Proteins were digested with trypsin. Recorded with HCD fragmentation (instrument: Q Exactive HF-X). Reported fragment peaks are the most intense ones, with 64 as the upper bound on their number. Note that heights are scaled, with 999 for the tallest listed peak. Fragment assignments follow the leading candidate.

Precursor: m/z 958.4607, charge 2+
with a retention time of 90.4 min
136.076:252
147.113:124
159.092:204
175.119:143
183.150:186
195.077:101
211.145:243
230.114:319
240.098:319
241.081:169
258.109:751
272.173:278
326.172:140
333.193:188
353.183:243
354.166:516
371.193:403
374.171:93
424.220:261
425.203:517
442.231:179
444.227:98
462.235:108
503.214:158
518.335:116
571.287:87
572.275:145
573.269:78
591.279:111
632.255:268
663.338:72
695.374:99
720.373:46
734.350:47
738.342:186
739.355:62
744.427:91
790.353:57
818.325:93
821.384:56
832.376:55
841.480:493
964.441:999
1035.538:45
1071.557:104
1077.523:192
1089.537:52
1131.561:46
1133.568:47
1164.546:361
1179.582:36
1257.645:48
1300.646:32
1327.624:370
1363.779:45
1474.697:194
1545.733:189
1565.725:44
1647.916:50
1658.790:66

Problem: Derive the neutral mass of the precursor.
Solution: 1914.907 Da. Working: subtract the proton mass 1.00728 from the m/z, then multiply by 2.

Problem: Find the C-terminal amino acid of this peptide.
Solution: Residue: lysine (K).

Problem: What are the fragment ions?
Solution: 147.113 = y1 +K | 333.193 = y2 +W | 462.235 = y3 +E | 591.279 = y4 +E | 738.342 = y5 +F | 964.441 = y7 +PE | 1077.523 = y8 +L | 1327.624 = y10 +YS | 1474.697 = y11 +F | 1545.733 = y12 +A | 258.109 = b2 +QE | 371.193 = b3 +I | 442.231 = b4 +A | 444.227 = y3-H2O | 573.269 = y4-H2O | 240.098 = b2-H2O | 241.081 = b2-NH3 | 353.183 = b3-H2O | 354.166 = b3-NH3 | 424.220 = b4-H2O | 425.203 = b4-NH3 | 571.287 = b5-H2O | 572.275 = b5-NH3 | 734.350 = b6-H2O | 821.384 = b7-H2O | 1565.725 = b13-H2O | 230.114 = a2 | 183.150 = internal LP-CO | 211.145 = internal LP | 374.171 = internal PEF | 503.214 = internal PEFE | 632.255 = internal PEFEE | 136.076 = imm(Y) | 159.092 = imm(W)

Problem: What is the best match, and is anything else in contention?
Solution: QEIAFYSLPEFEEWK
Estimated confidence: almost certain, 99%
Close rivals: -

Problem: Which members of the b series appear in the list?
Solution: b2, b3 and b4.

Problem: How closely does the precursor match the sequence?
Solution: The error is +1.5 ppm relative to the theoretical m/z of 958.4593.